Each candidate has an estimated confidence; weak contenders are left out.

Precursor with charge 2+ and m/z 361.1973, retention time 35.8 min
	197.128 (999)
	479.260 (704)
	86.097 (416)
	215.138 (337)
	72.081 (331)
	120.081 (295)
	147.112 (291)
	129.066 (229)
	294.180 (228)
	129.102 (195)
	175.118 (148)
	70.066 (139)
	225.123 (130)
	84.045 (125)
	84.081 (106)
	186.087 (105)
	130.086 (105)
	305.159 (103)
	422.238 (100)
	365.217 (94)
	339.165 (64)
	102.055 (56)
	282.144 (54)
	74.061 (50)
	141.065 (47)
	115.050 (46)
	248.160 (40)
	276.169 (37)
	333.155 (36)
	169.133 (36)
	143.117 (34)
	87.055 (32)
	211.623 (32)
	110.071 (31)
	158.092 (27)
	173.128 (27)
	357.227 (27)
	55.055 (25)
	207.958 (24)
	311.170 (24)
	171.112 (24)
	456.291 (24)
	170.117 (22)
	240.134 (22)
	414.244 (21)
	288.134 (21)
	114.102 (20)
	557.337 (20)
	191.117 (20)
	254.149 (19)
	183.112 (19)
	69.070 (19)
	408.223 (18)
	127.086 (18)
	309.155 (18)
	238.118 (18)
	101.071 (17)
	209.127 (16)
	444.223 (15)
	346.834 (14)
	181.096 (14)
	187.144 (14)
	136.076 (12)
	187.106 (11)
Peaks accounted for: Imm-E-H2O = 84.045, Imm-K-NH3 = 84.081, Imm-L/I = 86.097, int GG-CO = 87.055, int GA-CO = 101.071, a1 = 102.055, int GG = 115.050, Imm-F = 120.081, int GA = 129.066, y1-H2O = 129.102, y1-NH3 = 130.086, int IG-CO = 143.117, y1 = 147.112, int IG = 171.112, int GGA = 186.087, y4++ = 211.623, a2 = 215.138, b2-H2O = 225.123, y5++ = 240.134, y2-H2O = 276.169, b3-H2O = 282.144, y2 = 294.180, int GGAF = 333.155, b4-H2O = 339.165, y3 = 365.217, y4 = 422.238, y5 = 479.260
Candidates, best first:
- EIGGAFK - 99%
Mods: none
Elemental formula: C33H52N8O10
Error: -0.8 ppm
Backbone bonds with an ion: 5 of 6
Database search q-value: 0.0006
Taxon: Amycolatopsis mediterranei
Observed mass: 720.380 Da
Order not shown by the fragments: E1-I2

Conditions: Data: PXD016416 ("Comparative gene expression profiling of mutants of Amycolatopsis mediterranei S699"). The sample analysed here came from Amycolatopsis mediterranei S699. Sample conditions: material: cells. The peptides result from digestion with trypsin. Mass spectrometer used: Q Exactive.